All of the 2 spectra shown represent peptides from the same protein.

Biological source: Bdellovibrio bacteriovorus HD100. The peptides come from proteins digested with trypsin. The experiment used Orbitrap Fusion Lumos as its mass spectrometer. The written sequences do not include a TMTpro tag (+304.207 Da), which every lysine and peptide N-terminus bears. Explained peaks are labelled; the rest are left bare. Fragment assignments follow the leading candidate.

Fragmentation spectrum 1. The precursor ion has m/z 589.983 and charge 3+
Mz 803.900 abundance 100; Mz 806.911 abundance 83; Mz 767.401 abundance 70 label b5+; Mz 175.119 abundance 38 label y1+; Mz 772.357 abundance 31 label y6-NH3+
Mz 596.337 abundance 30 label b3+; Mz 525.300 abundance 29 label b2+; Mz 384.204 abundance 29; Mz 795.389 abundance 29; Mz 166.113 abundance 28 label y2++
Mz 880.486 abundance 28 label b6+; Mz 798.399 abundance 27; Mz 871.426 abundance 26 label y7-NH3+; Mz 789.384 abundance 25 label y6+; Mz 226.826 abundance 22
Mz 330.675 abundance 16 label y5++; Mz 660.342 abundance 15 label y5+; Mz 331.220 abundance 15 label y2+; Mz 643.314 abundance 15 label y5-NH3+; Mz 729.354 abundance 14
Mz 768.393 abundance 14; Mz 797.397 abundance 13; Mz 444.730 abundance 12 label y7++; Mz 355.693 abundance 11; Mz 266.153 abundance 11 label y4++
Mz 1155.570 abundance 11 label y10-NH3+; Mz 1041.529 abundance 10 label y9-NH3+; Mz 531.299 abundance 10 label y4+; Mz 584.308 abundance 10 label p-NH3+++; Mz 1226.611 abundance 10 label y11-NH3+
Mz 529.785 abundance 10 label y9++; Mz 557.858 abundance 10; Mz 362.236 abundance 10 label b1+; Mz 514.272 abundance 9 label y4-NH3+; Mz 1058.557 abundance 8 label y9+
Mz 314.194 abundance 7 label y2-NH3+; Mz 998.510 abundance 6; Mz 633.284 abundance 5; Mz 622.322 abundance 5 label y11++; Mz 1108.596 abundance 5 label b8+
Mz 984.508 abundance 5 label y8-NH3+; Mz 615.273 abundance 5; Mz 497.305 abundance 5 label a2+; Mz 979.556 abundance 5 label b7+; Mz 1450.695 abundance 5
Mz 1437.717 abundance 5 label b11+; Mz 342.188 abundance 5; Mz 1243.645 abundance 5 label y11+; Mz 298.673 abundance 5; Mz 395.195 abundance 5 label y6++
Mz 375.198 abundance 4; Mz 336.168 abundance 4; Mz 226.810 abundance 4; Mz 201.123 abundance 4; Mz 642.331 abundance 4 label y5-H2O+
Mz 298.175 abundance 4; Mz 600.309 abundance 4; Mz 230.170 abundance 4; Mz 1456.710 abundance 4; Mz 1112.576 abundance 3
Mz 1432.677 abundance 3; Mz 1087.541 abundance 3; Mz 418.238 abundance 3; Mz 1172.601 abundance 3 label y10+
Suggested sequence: GYANGLVEEAERR 99%

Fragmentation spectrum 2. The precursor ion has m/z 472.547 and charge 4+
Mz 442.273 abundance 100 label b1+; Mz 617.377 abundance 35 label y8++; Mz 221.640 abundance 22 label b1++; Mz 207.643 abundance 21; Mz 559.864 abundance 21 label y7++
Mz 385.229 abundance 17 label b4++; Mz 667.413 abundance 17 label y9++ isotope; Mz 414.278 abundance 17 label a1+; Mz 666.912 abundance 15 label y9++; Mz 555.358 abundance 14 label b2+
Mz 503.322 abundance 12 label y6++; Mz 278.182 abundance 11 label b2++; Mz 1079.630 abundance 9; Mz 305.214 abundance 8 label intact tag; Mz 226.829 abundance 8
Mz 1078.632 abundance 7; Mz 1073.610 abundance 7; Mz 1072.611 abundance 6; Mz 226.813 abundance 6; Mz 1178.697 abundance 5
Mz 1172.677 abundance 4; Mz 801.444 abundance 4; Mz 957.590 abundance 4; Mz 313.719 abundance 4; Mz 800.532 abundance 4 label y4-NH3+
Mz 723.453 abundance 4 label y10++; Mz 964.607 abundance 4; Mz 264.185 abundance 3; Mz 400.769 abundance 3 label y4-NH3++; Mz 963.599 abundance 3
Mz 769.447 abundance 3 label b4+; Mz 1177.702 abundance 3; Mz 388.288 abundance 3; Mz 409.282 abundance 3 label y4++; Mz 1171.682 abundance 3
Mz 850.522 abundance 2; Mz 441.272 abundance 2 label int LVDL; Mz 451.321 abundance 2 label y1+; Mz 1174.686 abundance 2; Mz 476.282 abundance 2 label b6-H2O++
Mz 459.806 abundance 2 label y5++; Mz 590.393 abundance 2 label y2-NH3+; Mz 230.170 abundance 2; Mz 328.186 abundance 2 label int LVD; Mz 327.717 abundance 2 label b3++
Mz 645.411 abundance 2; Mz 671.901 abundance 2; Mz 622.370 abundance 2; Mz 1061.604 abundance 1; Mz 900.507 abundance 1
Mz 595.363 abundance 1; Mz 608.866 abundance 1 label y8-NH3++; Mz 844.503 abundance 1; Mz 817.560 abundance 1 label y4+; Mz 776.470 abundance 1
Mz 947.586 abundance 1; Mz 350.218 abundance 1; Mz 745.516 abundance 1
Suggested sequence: HLVDLSTPLRK 99%

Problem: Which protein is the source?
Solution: Uncharacterized protein (Bd2386, Q6MKK2).

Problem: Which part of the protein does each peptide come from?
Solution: GYANGLVEEAERR (32-44), HLVDLSTPLRK (211-221).

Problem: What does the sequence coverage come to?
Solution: Coverage: 24 of 430 residues, 6%.